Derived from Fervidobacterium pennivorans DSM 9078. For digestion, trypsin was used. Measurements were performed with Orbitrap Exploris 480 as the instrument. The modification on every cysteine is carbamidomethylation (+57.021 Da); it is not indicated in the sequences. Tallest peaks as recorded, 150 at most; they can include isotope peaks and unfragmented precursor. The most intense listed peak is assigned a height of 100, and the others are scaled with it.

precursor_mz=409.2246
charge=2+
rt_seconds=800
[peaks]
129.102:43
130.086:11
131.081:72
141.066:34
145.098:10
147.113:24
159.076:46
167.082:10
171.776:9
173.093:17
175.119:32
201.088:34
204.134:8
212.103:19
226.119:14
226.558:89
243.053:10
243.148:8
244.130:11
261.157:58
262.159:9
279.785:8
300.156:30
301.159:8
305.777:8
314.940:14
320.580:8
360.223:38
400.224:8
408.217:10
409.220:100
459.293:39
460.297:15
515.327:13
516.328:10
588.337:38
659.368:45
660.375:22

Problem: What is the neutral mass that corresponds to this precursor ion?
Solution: 816.435 Da, found by subtracting 1.00728 from the m/z and multiplying the difference by 2.

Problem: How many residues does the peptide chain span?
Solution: It contains 8 residues.

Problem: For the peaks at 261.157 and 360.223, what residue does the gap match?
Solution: The residue mass of valine (V) is 99.068, which matches the gap of 99.066.

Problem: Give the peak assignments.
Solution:
  147.113 y1
  261.157 y2
  360.223 y3
  459.293 y4
  588.337 y5
  659.368 y6
  159.076 b2
  129.102 y1-H2O
  130.086 y1-NH3
  243.148 y2-H2O
  244.130 y2-NH3
  141.066 b2-H2O
  212.103 b3-H2O
  131.081 a2
  400.224 parent-H2O²⁺
  145.098 internal-TA-CO
  173.093 internal-TA
  201.088 internal-AE
  300.156 internal-AEV
  262.159 y2 M+1
  301.159 internal-AEV M+1
  460.297 y4 M+1
  660.375 y6 M+1

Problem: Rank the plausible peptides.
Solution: GTAEVVNK [high]